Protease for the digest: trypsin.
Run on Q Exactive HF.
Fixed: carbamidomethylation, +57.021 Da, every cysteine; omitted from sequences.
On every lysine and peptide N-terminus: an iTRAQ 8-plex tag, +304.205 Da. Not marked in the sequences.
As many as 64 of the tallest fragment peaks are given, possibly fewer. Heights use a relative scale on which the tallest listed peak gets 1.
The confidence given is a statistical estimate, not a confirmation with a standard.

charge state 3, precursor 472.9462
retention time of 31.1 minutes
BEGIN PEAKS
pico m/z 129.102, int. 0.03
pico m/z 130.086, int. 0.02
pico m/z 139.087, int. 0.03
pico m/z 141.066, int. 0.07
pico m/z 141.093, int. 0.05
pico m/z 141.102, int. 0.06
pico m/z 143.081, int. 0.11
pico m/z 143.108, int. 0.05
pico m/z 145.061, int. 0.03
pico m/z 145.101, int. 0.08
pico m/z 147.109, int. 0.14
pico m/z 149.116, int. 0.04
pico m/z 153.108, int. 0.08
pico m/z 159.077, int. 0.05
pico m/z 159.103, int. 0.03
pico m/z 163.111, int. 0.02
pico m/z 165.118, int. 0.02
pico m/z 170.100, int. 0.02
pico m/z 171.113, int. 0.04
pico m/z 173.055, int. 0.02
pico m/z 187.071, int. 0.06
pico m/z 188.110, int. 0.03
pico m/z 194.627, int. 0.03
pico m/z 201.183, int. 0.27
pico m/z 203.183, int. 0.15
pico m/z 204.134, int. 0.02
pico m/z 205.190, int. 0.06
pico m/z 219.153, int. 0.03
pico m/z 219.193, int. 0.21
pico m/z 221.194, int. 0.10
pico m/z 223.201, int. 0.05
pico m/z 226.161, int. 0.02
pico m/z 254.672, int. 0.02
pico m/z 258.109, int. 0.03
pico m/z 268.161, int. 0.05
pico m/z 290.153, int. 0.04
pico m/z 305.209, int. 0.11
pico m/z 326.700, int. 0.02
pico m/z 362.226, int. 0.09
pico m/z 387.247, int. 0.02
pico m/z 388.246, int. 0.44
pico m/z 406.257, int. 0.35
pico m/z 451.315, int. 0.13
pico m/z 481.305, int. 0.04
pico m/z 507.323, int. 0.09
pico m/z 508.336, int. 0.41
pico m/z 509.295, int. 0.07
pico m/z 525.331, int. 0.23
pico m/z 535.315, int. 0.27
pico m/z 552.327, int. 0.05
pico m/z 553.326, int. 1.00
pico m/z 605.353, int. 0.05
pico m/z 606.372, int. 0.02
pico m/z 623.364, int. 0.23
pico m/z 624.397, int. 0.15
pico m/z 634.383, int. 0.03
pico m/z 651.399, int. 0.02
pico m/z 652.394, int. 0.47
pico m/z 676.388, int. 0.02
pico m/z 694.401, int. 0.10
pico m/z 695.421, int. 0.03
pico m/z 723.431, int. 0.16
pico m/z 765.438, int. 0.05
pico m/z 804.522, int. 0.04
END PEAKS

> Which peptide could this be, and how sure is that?
TFVAADGK
Chance of being right: 0.99

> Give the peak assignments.
451.315 y1, 226.161 y1++, 508.336 y2, 254.672 y2++, 623.364 y3, 694.401 y4, 765.438 y5, 406.257 b1, 553.326 b2, 652.394 b3, 723.431 b4, 605.353 y3-H2O, 676.388 y4-H2O, 535.315 b2-H2O, 634.383 b3-H2O, 525.331 a2, 624.397 a3, 143.081 AA internal, 145.061 DG-CO internal, 159.077 AD-CO internal, 171.113 VA internal, 173.055 DG internal, 187.071 AD internal, 258.109 AAD internal, 305.209 cleaved tag

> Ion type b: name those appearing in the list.
b1, b2, b3 and b4.

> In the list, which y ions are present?
y1, y2, y3, y4 and y5.

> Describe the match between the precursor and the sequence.
The error is -4.7 ppm, given a calculated m/z of 472.9484.

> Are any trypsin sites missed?
There are none.